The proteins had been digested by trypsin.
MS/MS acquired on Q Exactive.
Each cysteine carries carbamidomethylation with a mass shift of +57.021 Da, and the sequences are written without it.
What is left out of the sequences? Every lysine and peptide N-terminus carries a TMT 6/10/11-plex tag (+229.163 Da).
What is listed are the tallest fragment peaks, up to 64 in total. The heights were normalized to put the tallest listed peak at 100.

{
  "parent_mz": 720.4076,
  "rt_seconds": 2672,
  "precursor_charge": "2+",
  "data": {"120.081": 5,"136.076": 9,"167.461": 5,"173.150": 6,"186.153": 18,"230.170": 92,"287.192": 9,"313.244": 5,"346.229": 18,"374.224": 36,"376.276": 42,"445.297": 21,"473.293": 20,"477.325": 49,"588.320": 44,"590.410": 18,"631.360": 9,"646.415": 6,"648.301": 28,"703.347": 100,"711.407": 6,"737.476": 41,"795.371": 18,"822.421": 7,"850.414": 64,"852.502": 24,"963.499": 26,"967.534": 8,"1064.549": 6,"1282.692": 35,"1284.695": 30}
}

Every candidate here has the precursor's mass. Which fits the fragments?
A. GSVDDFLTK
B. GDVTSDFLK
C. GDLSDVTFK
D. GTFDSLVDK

A. How many b and y ions match? 14 for A, 3 for B, 3 for C and 3 for D.

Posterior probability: 99%
Fragment annotation: 703.347 b5, 230.170 whole tag, 850.414 b6, 477.325 y2, 588.320 b4, 376.276 y1, 737.476 y4, 374.224 b2, 963.499 b7, 852.502 y5, 445.297 a3, 473.293 b3, 590.410 y3, 346.229 a2, 287.192 b1, 967.534 y6, 822.421 a6, 711.407 prec-H2O^2+, 1064.549 b8, 120.081 imm(F)